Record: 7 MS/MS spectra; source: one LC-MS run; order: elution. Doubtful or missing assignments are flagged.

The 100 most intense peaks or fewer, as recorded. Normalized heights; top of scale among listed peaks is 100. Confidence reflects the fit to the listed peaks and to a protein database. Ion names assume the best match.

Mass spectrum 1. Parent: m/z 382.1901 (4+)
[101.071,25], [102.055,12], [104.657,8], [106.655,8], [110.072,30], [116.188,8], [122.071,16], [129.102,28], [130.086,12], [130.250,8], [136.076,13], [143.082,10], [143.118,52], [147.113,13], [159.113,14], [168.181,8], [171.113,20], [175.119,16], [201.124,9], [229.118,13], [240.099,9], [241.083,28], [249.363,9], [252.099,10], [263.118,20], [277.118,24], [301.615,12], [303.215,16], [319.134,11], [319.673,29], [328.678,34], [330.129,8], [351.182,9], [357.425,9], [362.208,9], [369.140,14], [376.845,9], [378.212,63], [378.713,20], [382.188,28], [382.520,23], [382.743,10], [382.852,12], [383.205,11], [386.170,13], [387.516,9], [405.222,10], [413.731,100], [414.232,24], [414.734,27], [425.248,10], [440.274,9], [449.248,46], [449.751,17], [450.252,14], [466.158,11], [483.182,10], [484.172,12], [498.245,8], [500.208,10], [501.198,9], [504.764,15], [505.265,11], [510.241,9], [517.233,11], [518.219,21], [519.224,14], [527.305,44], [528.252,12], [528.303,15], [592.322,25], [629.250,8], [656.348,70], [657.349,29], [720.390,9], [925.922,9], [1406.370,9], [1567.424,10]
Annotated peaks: no ion series assigned
Peptide candidates: none found
Neutral mass: 1524.731 Da

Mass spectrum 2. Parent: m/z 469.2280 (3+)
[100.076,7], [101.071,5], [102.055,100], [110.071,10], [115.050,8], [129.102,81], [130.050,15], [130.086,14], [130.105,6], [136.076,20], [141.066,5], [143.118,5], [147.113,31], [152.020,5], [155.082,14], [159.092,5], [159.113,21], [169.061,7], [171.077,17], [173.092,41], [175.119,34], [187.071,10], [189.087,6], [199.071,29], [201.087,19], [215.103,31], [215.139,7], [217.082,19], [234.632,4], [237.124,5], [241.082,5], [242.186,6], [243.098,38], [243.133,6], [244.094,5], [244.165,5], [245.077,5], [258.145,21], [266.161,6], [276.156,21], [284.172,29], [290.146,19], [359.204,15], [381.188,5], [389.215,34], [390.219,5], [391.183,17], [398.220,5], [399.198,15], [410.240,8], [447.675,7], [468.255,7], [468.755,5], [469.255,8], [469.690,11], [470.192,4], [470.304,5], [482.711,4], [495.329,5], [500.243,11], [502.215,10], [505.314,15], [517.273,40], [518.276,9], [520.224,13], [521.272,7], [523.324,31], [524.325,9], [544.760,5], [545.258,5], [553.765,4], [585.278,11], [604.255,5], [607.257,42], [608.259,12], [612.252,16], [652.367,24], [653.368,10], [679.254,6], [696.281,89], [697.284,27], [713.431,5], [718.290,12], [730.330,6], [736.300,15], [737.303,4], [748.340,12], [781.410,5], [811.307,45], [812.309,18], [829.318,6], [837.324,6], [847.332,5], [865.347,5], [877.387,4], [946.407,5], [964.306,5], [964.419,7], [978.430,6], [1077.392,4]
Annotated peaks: no ion series assigned
Peptide candidates: unknown
Neutral mass: 1404.662 Da

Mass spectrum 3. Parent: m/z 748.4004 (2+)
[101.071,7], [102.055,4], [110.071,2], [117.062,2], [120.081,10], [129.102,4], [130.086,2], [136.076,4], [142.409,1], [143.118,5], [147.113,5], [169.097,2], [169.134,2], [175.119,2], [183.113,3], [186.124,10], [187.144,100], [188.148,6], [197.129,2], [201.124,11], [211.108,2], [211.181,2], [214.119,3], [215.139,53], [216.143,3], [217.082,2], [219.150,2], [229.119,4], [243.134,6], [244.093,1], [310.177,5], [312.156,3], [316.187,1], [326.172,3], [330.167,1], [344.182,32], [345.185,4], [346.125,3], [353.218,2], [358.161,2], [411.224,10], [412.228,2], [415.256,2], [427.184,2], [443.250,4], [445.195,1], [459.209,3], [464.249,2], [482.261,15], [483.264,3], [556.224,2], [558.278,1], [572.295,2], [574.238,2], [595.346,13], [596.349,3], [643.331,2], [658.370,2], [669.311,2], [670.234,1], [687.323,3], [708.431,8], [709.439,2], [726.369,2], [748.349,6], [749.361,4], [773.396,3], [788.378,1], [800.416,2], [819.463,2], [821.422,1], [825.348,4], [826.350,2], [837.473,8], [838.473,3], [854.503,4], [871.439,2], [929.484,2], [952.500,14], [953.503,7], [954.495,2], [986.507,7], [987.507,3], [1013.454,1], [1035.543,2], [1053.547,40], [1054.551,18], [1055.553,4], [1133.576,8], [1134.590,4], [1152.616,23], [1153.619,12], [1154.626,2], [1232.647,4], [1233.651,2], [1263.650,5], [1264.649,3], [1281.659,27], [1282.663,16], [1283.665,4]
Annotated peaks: y1+ +K 147.113, y2+ +Y 310.177, y3+ +T 411.224, y4+ +A 482.261, y5+ +L 595.346, y6+ +I 708.431, y10+ 1152.616, y11+ +E 1281.659, b2+ +TL 215.139, b3+ +E 344.182, y1-H2O+ 129.102, y1-NH3+ 130.086, y4-H2O+ 464.249, y11-H2O+ 1263.650, b2-H2O+ 197.129, b3-H2O+ 326.172, a2+ 187.144, a3+ 316.187, int DI-CO 201.124, int TN[Deamidated] 217.082, int DI 229.119, int LE 243.134, int ITN[Deamidated]-H2O 312.156, int ITN[Deamidated] 330.167, int ITN[Deamidated]D 445.195, int EITN[Deamidated] 459.209, E immonium 102.055, Y immonium 136.076, a2+ M+1 188.148, b2+ M+1 216.143, b3+ M+1 345.185, y3+ M+1 412.228, y4+ M+1 483.264, y5+ M+1 596.349, y6+ M+1 709.439, y10+ M+1 1153.619, y10+ M+2 1154.626, y11-H2O+ M+1 1264.649, y11+ M+1 1282.663, y11+ M+2 1283.665
Peptide candidates:
- TLEITN[Deamidated]DILATYK (95%)
PTMs: deamidation on N6; Elemental formula: C67H110N14O24; Precursor mass error: +3.0 ppm; Bonds covered: 8 of 12; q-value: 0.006; Neutral mass: 1494.786 Da

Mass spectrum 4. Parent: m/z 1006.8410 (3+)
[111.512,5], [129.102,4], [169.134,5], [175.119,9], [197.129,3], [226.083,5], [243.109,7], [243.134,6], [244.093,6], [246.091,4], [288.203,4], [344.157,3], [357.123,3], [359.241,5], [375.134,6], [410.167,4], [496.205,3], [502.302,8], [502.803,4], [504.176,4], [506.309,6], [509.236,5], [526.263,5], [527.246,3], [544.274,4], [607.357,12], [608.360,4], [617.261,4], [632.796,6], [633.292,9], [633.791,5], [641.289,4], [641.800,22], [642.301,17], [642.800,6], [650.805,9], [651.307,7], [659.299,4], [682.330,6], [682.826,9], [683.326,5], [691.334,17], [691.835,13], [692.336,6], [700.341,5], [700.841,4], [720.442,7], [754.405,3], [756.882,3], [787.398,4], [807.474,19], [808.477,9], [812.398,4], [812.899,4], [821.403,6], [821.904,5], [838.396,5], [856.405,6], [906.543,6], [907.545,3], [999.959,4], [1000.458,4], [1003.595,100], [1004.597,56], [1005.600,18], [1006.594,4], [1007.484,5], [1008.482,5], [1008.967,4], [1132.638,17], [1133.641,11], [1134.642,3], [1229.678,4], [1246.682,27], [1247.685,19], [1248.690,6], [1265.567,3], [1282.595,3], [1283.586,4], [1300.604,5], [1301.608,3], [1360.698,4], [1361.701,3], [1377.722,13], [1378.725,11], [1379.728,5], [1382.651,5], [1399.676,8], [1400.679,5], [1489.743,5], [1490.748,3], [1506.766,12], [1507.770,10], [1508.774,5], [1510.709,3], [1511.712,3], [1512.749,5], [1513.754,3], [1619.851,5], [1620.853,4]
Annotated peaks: y1+ +R 175.119, y2+ +L 288.203, y3+ +A 359.241, y4+ +F 506.309, b2+ +QN 243.109, b3+ +T 344.157, b5+ +TV 544.274, b6+ +D 659.299, b7+ +K 787.398, b2-NH3+ 226.083, b5-H2O+ 526.263, b5-NH3+ 527.246, b6-H2O+ 641.289
Peptide candidates:
- QNTTVDKPEDAIVIEMN[Deamidated]EPVSLSFALR picked at isotope +1 (75%)
- QNTTVDKPEDAIVIEMNEPVSLSFALR picked at isotope +2 (10%)
Neutral mass: 3017.501 Da (M+1 peak)

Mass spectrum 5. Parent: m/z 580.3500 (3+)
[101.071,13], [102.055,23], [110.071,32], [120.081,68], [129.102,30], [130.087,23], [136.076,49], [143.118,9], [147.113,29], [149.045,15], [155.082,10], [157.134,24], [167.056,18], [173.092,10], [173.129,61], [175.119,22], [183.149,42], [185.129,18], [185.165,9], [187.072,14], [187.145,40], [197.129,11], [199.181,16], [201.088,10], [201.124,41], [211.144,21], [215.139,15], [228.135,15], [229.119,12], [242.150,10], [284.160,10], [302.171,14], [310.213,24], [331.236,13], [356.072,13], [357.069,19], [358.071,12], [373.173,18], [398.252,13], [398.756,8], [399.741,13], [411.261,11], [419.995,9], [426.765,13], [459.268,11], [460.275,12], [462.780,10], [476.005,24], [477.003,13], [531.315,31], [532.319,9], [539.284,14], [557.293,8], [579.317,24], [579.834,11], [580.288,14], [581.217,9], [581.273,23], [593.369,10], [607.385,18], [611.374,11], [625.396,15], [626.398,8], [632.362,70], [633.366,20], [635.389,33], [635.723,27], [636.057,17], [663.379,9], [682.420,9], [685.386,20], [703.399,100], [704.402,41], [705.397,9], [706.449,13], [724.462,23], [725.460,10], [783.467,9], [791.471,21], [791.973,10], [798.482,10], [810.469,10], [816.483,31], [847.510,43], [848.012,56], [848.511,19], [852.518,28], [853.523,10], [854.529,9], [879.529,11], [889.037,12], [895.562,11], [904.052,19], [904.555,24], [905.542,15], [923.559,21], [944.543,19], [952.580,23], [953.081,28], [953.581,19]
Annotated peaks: no ion series assigned
Peptide candidates: not identified
Neutral mass: 1738.028 Da

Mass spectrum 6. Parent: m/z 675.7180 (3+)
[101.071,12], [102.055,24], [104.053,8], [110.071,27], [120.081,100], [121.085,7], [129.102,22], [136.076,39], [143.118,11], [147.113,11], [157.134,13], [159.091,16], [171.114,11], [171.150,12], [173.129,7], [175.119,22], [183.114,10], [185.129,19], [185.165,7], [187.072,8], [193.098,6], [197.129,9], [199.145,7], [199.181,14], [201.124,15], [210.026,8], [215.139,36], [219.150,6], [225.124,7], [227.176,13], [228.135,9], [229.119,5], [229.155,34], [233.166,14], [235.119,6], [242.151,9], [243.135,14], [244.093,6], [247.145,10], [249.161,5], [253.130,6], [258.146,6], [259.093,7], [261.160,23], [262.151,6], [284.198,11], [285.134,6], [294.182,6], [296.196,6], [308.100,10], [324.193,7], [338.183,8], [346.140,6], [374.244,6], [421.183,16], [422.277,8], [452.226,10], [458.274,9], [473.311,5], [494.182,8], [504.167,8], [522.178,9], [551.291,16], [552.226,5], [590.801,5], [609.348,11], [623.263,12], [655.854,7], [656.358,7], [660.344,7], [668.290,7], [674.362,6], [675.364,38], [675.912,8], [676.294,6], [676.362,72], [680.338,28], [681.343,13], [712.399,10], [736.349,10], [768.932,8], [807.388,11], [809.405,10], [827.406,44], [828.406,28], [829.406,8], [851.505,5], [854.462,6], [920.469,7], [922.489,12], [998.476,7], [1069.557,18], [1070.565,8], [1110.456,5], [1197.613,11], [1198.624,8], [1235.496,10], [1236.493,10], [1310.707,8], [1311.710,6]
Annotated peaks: no ion series assigned
Peptide candidates: not identified
Neutral mass: 2024.132 Da

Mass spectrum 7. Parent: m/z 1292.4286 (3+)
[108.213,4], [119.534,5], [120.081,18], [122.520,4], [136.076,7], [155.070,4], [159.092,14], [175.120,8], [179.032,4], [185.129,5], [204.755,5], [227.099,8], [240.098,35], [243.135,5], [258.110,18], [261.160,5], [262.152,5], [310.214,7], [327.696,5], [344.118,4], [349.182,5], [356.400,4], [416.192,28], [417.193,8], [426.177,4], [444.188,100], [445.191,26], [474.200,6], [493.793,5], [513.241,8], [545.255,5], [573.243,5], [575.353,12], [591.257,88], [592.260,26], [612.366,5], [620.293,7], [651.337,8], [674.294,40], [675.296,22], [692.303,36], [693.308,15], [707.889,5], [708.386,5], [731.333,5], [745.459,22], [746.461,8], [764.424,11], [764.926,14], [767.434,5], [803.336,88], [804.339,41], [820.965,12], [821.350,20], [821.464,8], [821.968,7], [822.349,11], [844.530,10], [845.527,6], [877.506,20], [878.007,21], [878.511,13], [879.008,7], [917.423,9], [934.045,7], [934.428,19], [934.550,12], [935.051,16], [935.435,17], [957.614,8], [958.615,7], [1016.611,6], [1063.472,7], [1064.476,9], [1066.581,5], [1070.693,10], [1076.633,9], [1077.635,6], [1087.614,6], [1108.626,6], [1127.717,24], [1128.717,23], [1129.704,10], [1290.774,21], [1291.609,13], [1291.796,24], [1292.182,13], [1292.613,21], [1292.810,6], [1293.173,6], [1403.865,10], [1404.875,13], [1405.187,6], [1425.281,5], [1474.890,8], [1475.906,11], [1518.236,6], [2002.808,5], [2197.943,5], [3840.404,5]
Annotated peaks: y1+ +R 175.120, y2+ +S 262.152, y3+ +S 349.182, y5+ +IL 575.353, y7+ +GI 745.459, y8+ +V 844.530, y9+ +I 957.614, y10+ +L 1070.693, y11+ +G 1127.717, y12+ +Y 1290.774, y13+ +L 1403.865, y14+ +A 1474.890, b5+ 513.241, b12++ 651.337, b13++ +I 707.889, b14++ +L 764.424, b15++ +I 820.965, b16++ +L 877.506, b17++ +I 934.045, b3-NH3+ 240.098, F immonium 120.081, Y immonium 136.076, b13++ M+1 708.386, y7+ M+1 746.461, b14++ M+1 764.926, b15++ M+1 821.464, b15++ M+2 821.968, y8+ M+1 845.527, b16++ M+1 878.007, b16++ M+2 878.511, b16++ M+3 879.008, b17++ M+1 934.550, b17++ M+2 935.051, y9+ M+1 958.615, y11+ M+1 1128.717, y13+ M+1 1404.875, y14+ M+1 1475.906
Peptide candidates:
- ANAQQPKLFVGM[Oxidation]ILILIFAEALALYGLIVGIILSSR picked at isotope +3 (95%)
PTMs: oxidation on M12; Elemental formula: C183H303N43O46S; Bonds covered: 19 of 35; Neutral mass: 3874.264 Da (M+3 peak)

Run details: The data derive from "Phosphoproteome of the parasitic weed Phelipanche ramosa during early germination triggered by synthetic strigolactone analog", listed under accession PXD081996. The sample: organism: Phelipanche ramosa; material: seeds. The digest was prepared with trypsin. MS/MS on Orbitrap Exploris 240, fragmentation by HCD.